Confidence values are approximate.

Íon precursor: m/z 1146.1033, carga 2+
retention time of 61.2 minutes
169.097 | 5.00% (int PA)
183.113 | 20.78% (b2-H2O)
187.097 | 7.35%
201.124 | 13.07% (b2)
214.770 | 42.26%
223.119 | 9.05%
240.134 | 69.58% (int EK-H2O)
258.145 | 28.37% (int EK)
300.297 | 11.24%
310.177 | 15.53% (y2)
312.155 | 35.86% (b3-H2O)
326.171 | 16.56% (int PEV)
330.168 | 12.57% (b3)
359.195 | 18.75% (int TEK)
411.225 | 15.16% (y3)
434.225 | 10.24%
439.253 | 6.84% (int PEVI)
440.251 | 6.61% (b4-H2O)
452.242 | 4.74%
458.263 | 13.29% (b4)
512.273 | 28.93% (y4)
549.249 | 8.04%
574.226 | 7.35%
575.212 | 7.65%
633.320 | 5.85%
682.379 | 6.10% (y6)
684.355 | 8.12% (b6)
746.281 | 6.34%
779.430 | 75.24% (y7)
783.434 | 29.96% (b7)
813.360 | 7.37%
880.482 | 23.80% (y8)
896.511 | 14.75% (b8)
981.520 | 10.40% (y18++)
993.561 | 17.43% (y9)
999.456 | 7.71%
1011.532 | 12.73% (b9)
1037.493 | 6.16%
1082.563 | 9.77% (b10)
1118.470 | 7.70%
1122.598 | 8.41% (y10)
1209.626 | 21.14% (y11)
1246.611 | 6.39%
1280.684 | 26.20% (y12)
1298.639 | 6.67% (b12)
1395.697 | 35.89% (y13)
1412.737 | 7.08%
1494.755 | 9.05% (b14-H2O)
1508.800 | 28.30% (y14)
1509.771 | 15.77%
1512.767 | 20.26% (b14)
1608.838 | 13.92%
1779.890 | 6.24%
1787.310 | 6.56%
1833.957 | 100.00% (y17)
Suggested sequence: VTEKPEVIDASELTPAVTTYK
Certainty: near certain
Modified residues: none | Formula: C102H167N23O36 | Error: -1.0 ppm | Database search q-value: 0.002 | From protein: Immunoglobulin G-binding protein G (spg, P06654) | Position in protein: 280-300 | Observed mass: 2290.192 Da | Order not fixed by the main ion series: V1-T2, P5-E6, A16-V17, Y20-K21

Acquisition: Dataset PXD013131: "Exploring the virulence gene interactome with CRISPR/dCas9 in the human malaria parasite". Sample organism: Plasmodium falciparum 3D7. The study identifies proteins associated with var virulence gene regulatory elements in Plasmodium falciparum by targeting a tagged, catalytically inactive Cas9 to var promoters or introns, cross-linking, and immunoprecipitating chromatin for label-free proteomics. A non-targeted dCas9 strain served as background control, with replicate immunoprecipitations per strain. Sample conditions: strain: 3D7. Proteins were cut into peptides with trypsin. Fragmentation was carried out by HCD, with Q Exactive HF-X as the instrument.